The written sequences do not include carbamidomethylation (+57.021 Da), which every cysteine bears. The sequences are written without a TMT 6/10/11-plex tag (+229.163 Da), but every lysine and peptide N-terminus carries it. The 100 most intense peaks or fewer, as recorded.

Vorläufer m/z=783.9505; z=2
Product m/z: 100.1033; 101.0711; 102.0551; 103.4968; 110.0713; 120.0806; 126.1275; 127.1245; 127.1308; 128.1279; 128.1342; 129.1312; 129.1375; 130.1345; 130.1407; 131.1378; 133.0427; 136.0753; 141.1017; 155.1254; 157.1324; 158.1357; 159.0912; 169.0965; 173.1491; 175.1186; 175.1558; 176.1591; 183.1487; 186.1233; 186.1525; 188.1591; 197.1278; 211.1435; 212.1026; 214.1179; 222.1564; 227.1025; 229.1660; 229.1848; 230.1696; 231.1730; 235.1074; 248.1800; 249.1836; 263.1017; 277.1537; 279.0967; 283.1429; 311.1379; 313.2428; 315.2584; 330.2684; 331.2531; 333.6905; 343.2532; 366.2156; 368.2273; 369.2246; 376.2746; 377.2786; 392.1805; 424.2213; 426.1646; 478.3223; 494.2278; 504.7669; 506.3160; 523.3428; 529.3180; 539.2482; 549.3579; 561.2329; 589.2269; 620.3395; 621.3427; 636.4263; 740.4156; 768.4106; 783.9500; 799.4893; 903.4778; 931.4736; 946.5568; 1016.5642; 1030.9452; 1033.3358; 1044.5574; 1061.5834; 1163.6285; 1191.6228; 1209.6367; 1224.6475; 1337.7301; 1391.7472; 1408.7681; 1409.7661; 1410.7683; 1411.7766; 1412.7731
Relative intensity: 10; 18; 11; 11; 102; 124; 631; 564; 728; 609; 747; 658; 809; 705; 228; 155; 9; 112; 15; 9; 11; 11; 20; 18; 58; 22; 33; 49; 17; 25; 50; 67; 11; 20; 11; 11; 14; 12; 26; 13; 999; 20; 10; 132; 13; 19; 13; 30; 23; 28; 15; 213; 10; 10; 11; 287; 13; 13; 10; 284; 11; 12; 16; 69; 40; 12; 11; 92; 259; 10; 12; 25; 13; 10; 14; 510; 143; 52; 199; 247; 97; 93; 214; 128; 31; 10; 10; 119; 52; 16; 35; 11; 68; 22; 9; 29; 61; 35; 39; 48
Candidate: LYDFYLFK (0.99)
Modified residues: only the fixed ones
Calculated mass: 1565.8899 Da
Intensity explained: 89%
Bonds covered: 7 of 7
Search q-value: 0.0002
Annotation: 120.0806: imm F; 126.1275: reporter; 127.1245: reporter; 127.1308: reporter; 128.1279: reporter; 128.1342: reporter; 129.1312: reporter; 129.1375: reporter; 130.1345: reporter; 130.1407: reporter; 131.1378: reporter; 136.0753: imm Y; 230.1696: whole tag; 231.1730: whole tag iso1; 235.1074: internal DF-CO; 263.1017: internal DF; 277.1537: internal YL; 279.0967: internal YD; 283.1429: internal FY-CO; 311.1379: internal FY; 315.2584: a1; 343.2532: b1; 376.2746: y1; 377.2786: y1 iso1; 424.2213: internal FYL; 426.1646: internal YDF; 478.3223: a2; 506.3160: b2; 523.3428: y2; 539.2482: internal DFYL; 589.2269: internal YDFY; 621.3427: b3; 636.4263: y3; 740.4156: a4; 768.4106: b4; 783.9500: p++; 799.4893: y4; 903.4778: a5; 931.4736: b5; 946.5568: y5; 1016.5642: a6; 1044.5574: b6; 1061.5834: y6; 1163.6285: a7; 1191.6228: b7; 1224.6475: y7

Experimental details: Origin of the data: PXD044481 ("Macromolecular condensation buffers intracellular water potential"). This sample is of Mus musculus origin. Experimental condition: material: primary lung fibroblasts; tmt channels: control, hypoosmotic, hyperosmotic, low temperature, high temperature (duplicates) mixed in one run. The peptides result from digestion with trypsin. MS instrument: Q Exactive | fragmentation: HCD.